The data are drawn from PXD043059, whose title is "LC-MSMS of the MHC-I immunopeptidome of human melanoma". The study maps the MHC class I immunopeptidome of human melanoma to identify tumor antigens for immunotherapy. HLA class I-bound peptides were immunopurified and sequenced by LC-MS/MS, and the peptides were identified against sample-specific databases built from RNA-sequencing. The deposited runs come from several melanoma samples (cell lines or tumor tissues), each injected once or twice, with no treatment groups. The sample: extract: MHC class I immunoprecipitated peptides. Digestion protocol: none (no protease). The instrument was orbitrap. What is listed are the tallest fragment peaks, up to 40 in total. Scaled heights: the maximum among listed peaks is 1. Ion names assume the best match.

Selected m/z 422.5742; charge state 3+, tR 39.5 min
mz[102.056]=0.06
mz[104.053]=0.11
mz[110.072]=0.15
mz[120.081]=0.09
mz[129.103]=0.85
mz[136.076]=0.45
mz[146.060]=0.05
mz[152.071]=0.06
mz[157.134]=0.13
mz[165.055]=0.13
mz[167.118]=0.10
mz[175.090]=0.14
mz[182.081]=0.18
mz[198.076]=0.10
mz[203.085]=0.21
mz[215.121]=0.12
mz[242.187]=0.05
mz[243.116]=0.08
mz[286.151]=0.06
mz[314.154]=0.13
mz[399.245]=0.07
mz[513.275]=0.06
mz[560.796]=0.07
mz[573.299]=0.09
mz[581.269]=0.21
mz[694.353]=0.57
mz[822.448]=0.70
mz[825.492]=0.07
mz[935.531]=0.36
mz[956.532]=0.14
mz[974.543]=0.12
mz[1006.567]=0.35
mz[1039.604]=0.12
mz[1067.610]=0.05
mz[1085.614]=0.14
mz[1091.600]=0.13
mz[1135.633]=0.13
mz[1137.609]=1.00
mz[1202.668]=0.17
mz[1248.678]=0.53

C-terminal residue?
Tyrosine, symbol Y.

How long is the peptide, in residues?
It has 10 residues.

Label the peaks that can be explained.
- 182.081: y1
- 581.269: y4
- 694.353: y5
- 822.448: y6
- 935.531: y7
- 1006.567: y8
- 1137.609: y9
- 560.796: y9-NH3 2+
- 243.116: b2-NH3
- 314.154: b3-NH3
- 1067.610: b9-NH3
- 175.090: int MA-CO
- 203.085: int MA
- 242.187: int IK
- 513.275: int LRNE
- 102.056: immonium E
- 104.053: immonium M
- 136.076: immonium Y

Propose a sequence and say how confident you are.
- KMAIKLRNEY (99%)

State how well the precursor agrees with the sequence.
The m/z calculates to 422.5727, so the error is +3.6 ppm.

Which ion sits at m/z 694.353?
The ion y5 accounts for m/z 694.353: the last 5 residues (LRNEY), charge 1+.

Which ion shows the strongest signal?
Ion y9 is the peak at m/z 1137.609: the last 9 residues (MAIKLRNEY), charge 1+.

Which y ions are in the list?
y1, y4, y5, y6, y7, y8 and y9.